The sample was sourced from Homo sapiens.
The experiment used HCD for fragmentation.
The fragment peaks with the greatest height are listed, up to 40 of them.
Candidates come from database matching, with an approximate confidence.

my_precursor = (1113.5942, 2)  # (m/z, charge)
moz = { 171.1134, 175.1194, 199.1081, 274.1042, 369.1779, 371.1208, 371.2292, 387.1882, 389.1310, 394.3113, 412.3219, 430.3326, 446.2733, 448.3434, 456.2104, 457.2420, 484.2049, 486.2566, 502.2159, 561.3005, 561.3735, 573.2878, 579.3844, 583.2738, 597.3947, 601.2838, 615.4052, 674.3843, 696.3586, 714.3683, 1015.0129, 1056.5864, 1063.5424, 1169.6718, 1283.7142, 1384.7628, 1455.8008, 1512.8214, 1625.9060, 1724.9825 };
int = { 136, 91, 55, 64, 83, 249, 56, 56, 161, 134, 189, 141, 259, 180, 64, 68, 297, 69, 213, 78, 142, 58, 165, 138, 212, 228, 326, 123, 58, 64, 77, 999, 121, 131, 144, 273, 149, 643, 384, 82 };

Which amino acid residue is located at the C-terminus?
Arginine, R.

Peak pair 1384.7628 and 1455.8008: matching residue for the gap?
The separation is 71.0380, consistent with alanine (A) at residue mass 71.0371.

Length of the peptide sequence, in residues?
A total of 21 residues.

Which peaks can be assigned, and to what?
y9 1056.5864
y14 1512.8214
y15 1625.9060
b5-H2O 484.2049
y12 1384.7628
y4 446.2733
b4-H2O 371.1208
b6 601.2838
b5 502.2159
b4 389.1310
y13 1455.8008
y11 1283.7142
b6-H2O 583.2738
int LG 171.1134
y10 1169.6718
y6 674.3843
y1 175.1194
y16 1724.9825
y5 561.3005
int DGT 274.1042
b7 714.3683
a6 573.2878
b7-H2O 696.3586
int DGTL 387.1882
int GTLV 371.2292

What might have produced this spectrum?
N(deam)DGTLVLGATNIPWVLDSAIR
Match probability: 99%

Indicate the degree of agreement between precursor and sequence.
Theory gives m/z 1113.5919; the error is then +2.1 ppm.

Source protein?
Vacuolar protein sorting-associated protein 4A (VPS4A, Q9UN37), residues 262 to 282.

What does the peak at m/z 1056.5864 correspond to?
It is y9 at m/z 1056.5864: the last 9 residues (PWVLDSAIR), charge 1+.